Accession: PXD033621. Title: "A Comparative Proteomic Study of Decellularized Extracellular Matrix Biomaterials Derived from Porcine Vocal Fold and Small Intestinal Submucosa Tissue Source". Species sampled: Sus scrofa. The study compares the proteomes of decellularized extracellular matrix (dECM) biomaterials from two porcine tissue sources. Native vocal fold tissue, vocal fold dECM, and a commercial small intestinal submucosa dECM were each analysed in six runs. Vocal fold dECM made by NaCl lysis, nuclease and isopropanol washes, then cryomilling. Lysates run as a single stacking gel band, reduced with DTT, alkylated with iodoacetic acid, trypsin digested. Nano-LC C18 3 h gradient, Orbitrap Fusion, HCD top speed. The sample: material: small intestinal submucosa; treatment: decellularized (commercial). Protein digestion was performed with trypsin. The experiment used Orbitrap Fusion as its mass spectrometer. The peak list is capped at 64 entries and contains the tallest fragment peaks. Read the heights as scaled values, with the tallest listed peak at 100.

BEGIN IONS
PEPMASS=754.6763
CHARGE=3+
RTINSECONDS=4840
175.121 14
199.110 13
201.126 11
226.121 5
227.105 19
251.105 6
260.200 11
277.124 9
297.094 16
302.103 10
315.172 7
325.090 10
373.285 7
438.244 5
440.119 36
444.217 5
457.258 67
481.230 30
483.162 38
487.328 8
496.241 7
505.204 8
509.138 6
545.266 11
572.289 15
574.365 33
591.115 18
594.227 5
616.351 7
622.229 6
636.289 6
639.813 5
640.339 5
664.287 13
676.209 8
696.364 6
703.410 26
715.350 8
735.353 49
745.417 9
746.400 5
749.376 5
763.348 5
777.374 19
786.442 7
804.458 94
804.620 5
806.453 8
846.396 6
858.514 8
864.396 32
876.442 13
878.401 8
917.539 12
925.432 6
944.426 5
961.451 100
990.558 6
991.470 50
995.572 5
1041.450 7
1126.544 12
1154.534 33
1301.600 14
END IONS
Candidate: IM(diox)YSHLVDYFPEYDGPQR
Match probability: 85%
Modifications: dioxidation on M2; Elemental formula: C103H144N24O32S; Calculated monoisotopic mass: 2261.0099 Da; Mass error: -1.3 ppm; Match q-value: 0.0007; Neutral mass: 2261.007 Da; Order taken from the database: I1-M2, Y3-H5, G15-Q17
Fragment ions: [(175.12, "y(1)"), (199.11, "internal PE-CO"), (226.12, "internal PQ"), (227.11, "internal PE"), (251.11, "internal YS"), (277.12, "b(2)"), (457.26, "y(4)"), (481.23, "y(8) 2+"), (496.24, "b(8) 2+"), (505.20, "internal PEYD"), (572.29, "y(5)"), (636.29, "a(5)"), (664.29, "b(5)"), (735.35, "y(6)"), (749.38, "a(6)"), (777.37, "b(6)"), (846.40, "y(7)-H2O"), (864.40, "y(7)"), (876.44, "b(7)"), (944.43, "y(8)-NH3"), (961.45, "y(8)"), (991.47, "b(8)"), (1126.54, "a(9)"), (1154.53, "b(9)"), (1301.60, "b(10)")]